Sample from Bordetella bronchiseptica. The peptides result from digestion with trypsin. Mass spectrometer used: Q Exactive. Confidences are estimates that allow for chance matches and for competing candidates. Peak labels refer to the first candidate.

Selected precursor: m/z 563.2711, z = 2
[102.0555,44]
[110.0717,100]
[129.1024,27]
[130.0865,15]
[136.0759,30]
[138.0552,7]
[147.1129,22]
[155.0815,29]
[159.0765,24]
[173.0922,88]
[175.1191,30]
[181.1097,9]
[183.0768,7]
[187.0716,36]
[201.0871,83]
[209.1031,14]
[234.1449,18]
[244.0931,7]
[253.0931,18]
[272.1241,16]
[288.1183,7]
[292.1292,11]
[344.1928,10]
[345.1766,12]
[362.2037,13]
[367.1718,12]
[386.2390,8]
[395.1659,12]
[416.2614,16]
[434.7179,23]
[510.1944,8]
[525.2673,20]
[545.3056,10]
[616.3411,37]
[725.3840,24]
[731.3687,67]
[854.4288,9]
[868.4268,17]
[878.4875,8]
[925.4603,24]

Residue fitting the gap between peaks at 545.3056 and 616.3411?
The separation is 71.0355, consistent with alanine (A) at residue mass 71.0371.

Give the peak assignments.
102.0555 (imm E) | 110.0717 (imm H) | 159.0765 (a2) | 175.1191 (y1) | 187.0716 (b2) | 367.1718 (a4) | 395.1659 (b4) | 416.2614 (y4) | 434.7179 (y8(2+)) | 510.1944 (b5) | 545.3056 (y5) | 616.3411 (y6) | 731.3687 (y7) | 868.4268 (y8)

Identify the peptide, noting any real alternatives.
{"DAAHDAEAAVR": "90%"}
Another precursor seems to contribute: AEAESLYQSK, charge 2, m/z 563.27; its peaks: 147.1129 (y1) | 201.0871 (b2) | 234.1449 (y2) | 272.1241 (b3) | 362.2037 (y3) | 525.2673 (y4) | 725.3840 (y6) | 854.4288 (y7) | 925.4603 (y8)